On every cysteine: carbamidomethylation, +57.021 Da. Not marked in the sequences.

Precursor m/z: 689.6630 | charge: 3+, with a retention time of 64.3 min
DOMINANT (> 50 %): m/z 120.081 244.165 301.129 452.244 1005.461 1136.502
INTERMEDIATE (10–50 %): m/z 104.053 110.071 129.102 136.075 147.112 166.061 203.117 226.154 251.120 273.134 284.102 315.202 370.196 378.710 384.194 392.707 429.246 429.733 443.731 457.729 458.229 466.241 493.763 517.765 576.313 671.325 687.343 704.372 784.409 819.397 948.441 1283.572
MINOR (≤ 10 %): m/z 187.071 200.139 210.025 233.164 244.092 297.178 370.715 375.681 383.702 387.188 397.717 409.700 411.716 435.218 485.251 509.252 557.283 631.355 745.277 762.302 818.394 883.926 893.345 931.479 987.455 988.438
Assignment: YHKQNLFMGEDQFNAPK (almost certain)
Taxon: Equus caballus
Assigned peaks: 104.053 (immonium M), 110.071 (immonium H), 120.081 (immonium F), 129.102 (y1-18), 136.075 (immonium Y), 147.112 (y1), 187.071 (int. GE), 226.154 (y2-18), 244.092 (int. DQ), 244.165 (y2), 273.134 (a2), 301.129 (b2), 315.202 (y3), 383.702 (b6-18^2), 384.194 (b6-17^2), 392.707 (b6^2), 429.246 (y4), 457.729 (b7-17^2), 458.229 (b7-17^2 iso1), 466.241 (b7^2), 557.283 (b4), 576.313 (y5), 671.325 (b5), 687.343 (y6-17), 704.372 (y6), 784.409 (b6), 819.397 (y7), 883.926 (y15^2), 931.479 (b7), 948.441 (y8), 987.455 (y9-18), 988.438 (y9-17), 1005.461 (y9), 1136.502 (y10), 1283.572 (y11)

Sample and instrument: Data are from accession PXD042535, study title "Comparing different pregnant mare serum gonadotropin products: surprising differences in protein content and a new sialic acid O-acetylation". This sample is of Equus caballus origin. The sample: material: pregnant mare serum gonadotropin product; product: company D. Digestion: trypsin. The instrument in this experiment was Q Exactive.